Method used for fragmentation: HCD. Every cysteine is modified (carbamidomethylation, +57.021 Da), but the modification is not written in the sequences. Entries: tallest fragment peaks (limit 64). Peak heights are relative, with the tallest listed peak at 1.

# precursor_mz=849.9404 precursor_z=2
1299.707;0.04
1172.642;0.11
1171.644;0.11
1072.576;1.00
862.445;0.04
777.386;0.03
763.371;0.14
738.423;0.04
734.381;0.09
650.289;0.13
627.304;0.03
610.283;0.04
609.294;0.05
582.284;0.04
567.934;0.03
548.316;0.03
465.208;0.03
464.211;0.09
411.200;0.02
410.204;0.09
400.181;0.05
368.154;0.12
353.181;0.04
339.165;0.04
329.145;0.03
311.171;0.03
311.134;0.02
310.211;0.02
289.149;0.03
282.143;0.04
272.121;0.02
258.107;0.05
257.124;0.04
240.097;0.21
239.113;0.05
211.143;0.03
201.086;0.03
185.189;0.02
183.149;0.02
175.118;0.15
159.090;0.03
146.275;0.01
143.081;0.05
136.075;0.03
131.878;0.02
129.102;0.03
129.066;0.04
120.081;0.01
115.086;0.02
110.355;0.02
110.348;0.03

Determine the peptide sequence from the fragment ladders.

Taking the precursor at m/z 849.9404 with its charge of 2+, we get a neutral mass of 1697.866 Da.

y series | from C-terminus | start H2O + H+ (19.018):
y1 175.118: +156.100 = R
y(n) 464.211: +289.093 = a mass that would fit C(+57.02) + E
y(n) 650.289: +186.078 = W
y(n) 763.371: +113.082 = L/I
y(n) 862.445: +99.074 = V
y(n) 1072.576: +210.131 = a mass that would fit L/I + P
y(n) 1171.644: +99.068 = V
y(n) 1299.707: +128.063 = Q
Subtracting the last y ion from MH+: 399.17 = a gap of unknown composition

Reading from the N-terminal end, the b series starts at a proton (1.007):
b2 143.081: +142.074 = tentatively A + A
b3 272.121: +129.040 = E
b4 400.181: +128.060 = Q
b6 627.304: +227.123 = a mass that would fit A + R, or L/I + N, or Q + V

That gives <gap 142.074>EQQV<gap 210.131>VLW<gap 289.093>R; these steps do not settle the rest. L stands for leucine or isoleucine, which have the same mass.

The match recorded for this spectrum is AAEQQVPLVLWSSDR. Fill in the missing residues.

142.074 Da is AA, whose residues add up to 142.074.
210.131 Da is PL, whose residues add up to 210.137.
289.093 Da is SSD, whose residues add up to 289.091.
Total: 1697.874 Da calculated, 1697.866 Da from the precursor.

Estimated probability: 99%
Assigned peaks: [(115.086, "a2"), (143.081, "b2"), (159.090, "immonium W"), (175.118, "y1"), (183.149, "int. PL-CO"), (201.086, "int. AE"), (211.143, "int. PL"), (240.097, "int. EQ-H2O"), (257.124, "int. QQ"), (258.107, "int. EQ"), (272.121, "b3"), (310.211, "int. VPL"), (311.134, "int. AEQ-H2O"), (329.145, "int. AEQ"), (400.181, "b4"), (464.211, "y4"), (609.294, "b6-H2O"), (610.283, "b6-NH3"), (627.304, "b6"), (650.289, "y5"), (763.371, "y6"), (862.445, "y7"), (1072.576, "y9"), (1171.644, "y10"), (1172.642, "y10 isotope"), (1299.707, "y11")]